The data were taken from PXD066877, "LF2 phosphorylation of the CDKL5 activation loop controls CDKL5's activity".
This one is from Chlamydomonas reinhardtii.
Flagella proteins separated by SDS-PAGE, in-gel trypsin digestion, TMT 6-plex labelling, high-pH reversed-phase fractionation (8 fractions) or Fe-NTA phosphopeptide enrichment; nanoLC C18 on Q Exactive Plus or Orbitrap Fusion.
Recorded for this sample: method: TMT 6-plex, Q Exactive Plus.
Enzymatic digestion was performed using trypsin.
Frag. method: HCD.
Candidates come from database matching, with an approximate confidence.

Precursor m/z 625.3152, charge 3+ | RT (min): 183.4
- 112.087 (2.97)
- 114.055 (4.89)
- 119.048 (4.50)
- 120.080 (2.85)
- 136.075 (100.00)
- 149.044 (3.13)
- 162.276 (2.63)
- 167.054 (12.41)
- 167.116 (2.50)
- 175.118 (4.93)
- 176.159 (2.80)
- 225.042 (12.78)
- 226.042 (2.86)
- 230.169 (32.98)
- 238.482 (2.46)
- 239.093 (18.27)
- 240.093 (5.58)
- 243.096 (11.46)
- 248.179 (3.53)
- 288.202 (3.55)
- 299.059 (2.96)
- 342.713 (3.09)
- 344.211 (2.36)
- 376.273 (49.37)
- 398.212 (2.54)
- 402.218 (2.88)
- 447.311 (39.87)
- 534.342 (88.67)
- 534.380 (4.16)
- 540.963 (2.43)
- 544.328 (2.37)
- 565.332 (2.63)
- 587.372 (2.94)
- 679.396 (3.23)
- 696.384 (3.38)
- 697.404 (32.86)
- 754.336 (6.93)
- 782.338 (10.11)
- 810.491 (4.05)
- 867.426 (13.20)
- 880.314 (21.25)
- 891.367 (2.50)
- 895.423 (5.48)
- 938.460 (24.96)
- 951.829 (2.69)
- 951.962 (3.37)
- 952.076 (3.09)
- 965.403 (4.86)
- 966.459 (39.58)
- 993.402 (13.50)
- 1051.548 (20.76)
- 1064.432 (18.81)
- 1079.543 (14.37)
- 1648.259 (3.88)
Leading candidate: [+42.0106]-AEANS[+79.9663]RELALYSAK[+229.1629]
Confidence in the match: almost certain
Modifications: acetylation on the N-terminus, phosphorylation on S5 and a TMT 6/10/11-plex tag on K14
Chemical formula: C75[13C]4H130N20[15N]O29P
Calculated mass: 1872.9185 Da
Precursor mass error: +2.8 ppm
Share of listed intensity explained: 72%
Bonds covered: 9 of 13
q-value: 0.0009
Peak annotations: y1 (376.273); y2 (447.311); y3 (534.342); y4 (697.404); y5 (810.491); b1 (114.055); b2 (243.096); b7 (880.314); b8 (993.402); b9 (1064.432); y4-H2O (679.396); b7-H3PO4 (782.338); b8-H3PO4 (895.423); b9-H3PO4 (966.459); b10-H3PO4 (1079.543); a8 (965.403); imm R-NH3 (112.087); imm Y (136.075); intact tag (230.169)